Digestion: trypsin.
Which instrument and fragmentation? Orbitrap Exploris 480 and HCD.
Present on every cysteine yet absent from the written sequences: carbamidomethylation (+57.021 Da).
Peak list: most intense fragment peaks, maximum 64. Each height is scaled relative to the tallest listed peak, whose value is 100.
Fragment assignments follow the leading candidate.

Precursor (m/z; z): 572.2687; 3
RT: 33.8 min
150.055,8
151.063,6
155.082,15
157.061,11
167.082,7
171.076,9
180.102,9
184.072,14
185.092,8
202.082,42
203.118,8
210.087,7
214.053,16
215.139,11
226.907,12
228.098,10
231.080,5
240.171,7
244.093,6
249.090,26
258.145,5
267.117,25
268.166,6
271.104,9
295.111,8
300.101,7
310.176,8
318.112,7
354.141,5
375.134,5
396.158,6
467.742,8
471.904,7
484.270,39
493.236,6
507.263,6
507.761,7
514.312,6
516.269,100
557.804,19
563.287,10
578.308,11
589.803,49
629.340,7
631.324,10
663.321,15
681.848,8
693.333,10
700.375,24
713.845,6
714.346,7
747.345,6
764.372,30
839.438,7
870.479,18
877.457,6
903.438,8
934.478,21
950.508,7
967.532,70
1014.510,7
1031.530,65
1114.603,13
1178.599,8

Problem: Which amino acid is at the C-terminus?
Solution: It is lysine (K).

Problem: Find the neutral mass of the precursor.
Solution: The neutral mass is 1713.784 Da, from (m/z − 1.00728) × 3.

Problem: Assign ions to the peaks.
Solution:
578.308 y4
693.333 y5
764.372 y6
877.457 y7
934.478 y8
467.742 y8++
1031.530 y9
516.269 y9++
663.321 y11++
713.845 y12++
202.082 b3
258.145 y2-NH3
514.312 y4-CH4SO
629.340 y5-CH4SO
700.375 y6-CH4SO
747.345 y6-NH3
870.479 y8-CH4SO
967.532 y9-CH4SO
1014.510 y9-NH3
484.270 y9-CH4SO++
507.263 y9-H2O++
507.761 y9-NH3++
631.324 y11-CH4SO++
681.848 y12-CH4SO++
184.072 b3-H2O
271.104 b4-H2O
268.166 int(PGI)
396.158 int(TMY)
714.346 y12++ iso1

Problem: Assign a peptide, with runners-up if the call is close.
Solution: SGGSTMYPGIADRM[+15.9949]QK, probability 99%

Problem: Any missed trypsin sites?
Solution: The peptide has 1, after R13.

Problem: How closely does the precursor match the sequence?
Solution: The calculated m/z equals 572.2678; accordingly, the error equals +1.6 ppm.

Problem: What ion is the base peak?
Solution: You are looking at y9++ at m/z 516.269, which corresponds to the last 9 residues (PGIADRMQK), charge 2+.

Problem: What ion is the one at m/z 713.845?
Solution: m/z 713.845 is y12++: the last 12 residues (TMYPGIADRMQK), charge 2+.